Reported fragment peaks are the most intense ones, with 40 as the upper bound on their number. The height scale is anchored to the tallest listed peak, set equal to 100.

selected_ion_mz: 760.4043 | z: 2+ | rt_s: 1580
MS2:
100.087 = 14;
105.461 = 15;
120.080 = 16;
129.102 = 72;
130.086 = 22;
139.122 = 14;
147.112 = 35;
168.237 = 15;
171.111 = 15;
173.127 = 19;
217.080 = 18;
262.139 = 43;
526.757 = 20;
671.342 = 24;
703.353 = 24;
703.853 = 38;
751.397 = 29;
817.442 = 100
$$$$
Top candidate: IGSESTKPPITFDK, 0.90
Chemical formula: C68H110N16O23; Error: +0.7 ppm; Share of listed intensity explained: 78%; Backbone bonds with an ion: 5 of 13; Neutral mass: 1518.794 Da; Residues whose order the peaks leave open: S3-K7, P8-F12
Fragment matches: Imm-F (120.080), y1-H2O (129.102), y1-NH3 (130.086), y1 (147.112), b2 (171.111), SE internal (217.080), y2 (262.139), b7 (703.353), y13²⁺ (703.853), precursor-H2O²⁺ (751.397), y7 (817.442)

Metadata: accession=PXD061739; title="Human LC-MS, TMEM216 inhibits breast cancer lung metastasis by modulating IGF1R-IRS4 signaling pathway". The analysed material came from Homo sapiens. Experimental condition: strain: 293FT; material: cells; genotype: Flag-TMEM216 expression; treatment: Flag pull-down, bait TMEM216; extract: anti-Flag affinity eluate, SDS-PAGE gel band. Enzyme: trypsin. Note that the data were acquired on Q Exactive with HCD fragmentation.